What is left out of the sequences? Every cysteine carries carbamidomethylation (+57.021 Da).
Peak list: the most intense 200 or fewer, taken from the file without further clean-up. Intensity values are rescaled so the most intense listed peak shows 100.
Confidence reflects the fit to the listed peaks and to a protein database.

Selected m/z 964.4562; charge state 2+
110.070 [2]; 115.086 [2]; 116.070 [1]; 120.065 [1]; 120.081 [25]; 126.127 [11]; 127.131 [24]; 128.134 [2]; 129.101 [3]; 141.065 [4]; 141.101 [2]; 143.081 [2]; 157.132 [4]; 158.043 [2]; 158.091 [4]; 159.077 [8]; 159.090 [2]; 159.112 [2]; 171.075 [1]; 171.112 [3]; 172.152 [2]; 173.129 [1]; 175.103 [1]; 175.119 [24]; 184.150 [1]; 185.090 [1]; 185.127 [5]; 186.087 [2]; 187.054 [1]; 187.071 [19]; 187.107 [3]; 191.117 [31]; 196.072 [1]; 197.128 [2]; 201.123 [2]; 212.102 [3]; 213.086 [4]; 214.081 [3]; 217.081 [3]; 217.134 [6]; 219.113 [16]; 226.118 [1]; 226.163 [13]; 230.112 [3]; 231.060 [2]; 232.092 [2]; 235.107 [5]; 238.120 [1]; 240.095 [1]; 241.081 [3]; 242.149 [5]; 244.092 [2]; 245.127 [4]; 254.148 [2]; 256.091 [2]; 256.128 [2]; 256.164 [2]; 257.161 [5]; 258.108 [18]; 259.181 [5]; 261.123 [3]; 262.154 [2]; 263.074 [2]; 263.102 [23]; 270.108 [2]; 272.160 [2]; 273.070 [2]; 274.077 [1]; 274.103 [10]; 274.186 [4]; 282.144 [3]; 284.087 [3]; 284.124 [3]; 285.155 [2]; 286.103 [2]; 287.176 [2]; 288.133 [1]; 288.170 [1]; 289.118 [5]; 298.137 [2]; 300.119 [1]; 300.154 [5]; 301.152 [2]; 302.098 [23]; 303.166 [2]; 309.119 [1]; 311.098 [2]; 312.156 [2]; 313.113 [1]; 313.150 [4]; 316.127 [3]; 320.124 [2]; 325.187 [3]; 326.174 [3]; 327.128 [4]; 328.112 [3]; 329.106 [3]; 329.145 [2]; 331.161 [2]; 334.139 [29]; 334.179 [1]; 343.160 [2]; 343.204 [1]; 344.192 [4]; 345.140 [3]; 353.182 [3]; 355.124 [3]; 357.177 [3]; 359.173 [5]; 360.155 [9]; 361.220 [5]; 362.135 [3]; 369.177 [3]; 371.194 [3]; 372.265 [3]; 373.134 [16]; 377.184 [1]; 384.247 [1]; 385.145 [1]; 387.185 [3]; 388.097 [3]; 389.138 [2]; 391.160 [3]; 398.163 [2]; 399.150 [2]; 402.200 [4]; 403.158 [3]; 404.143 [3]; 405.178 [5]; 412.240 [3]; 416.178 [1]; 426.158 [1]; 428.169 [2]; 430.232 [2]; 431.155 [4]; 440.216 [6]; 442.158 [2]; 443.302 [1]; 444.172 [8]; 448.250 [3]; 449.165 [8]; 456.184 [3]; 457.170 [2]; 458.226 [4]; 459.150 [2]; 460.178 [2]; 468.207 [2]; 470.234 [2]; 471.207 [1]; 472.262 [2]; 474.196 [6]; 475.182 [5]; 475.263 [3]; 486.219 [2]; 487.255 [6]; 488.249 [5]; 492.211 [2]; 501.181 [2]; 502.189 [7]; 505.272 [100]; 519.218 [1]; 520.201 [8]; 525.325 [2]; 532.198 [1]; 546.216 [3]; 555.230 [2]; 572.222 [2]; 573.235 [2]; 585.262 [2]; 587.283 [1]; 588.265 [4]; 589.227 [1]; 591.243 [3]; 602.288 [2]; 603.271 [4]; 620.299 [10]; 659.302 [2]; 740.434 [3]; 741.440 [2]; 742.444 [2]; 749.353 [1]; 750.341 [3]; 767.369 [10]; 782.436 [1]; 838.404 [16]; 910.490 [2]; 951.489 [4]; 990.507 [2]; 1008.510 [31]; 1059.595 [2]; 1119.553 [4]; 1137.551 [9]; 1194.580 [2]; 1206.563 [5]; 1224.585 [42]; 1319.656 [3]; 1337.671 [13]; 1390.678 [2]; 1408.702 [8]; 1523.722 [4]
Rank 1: AFDADAISEGLAFDGSSVR
Match probability: 99%
Not ruled out: none
Chemical formula: C83H126N22O31; Monoisotopic mass: 1926.8959 Da; Mass error: +1.0 ppm; Explained intensity: 64%; Cleavages seen: 17 of 18; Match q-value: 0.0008; Source protein: Glutamine synthetase (glnA, A0AA45LCL5); Location: 40-58; Organism: Actinosynnema pretiosum; Stretches of unproven order: A1-F2
Labelled peaks: 120.081 imm F, 157.132 internal-AI-CO, 158.091 y1-NH3, 159.077 internal-DA-CO, 159.112 internal-SV-CO, 171.112 internal-GL, 173.129 internal-IS-CO, 175.119 y1, 185.127 internal-AI, 187.071 internal-DA, 187.107 internal-SV, 191.117 a2, 201.123 internal-IS, 214.081 internal-GSS-H2O, 217.081 internal-SE, 219.113 b2, 232.092 internal-GSS, 235.107 internal-FD-CO, 242.149 internal-GLA, 254.148 internal-AIS-H2O, 256.091 internal-SEG-H2O, 257.161 y2-NH3, 258.108 internal-ADA, 263.102 internal-FD, 272.160 internal-AIS, 274.103 internal-SEG, 274.186 y2, 300.154 internal-DAI, 302.098 internal-DAD, 316.127 b3-H2O, 320.124 internal-FDG, 331.161 internal-GSSV, 334.139 b3, 343.204 y3-H2O, 344.192 y3-NH3, 361.220 y3, 371.194 internal-ADAI, 373.134 internal-DADA, 377.184 a4, 387.185 internal-DAIS, 391.160 internal-AFDG, 405.178 b4, 448.250 y4, 449.165 internal-FDAD, 488.249 y5-NH3, 492.211 a5, 502.189 b5-H2O, 505.272 y5, 520.201 b5, 573.235 b6-H2O, 591.243 b6, 602.288 y6-H2O, 603.271 y6-NH3, 620.299 y6, 749.353 y7-H2O, 750.341 y7-NH3, 767.369 y7, 838.404 y8, 951.489 y9, 990.507 y10-H2O, 1008.510 y10, 1119.553 y11-H2O, 1137.551 y11, 1206.563 y12-H2O, 1224.585 y12, 1319.656 y13-H2O, 1337.671 y13, 1408.702 y14, 1523.722 y15

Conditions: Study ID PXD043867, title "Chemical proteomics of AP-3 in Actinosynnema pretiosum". Sample: Actinosynnema pretiosum. Sample conditions: strain: ATCC 31280; material: mycelium cell lysate; genotype: wild type; extract: photoaffinity probe pull-down, streptavidin enrichment; tmt mix: dead-YNE control probe (126) and QG-YNE AP-3 probe (127). Digestion of the proteins employed trypsin. Note that the data were acquired on Orbitrap Fusion Lumos with HCD fragmentation.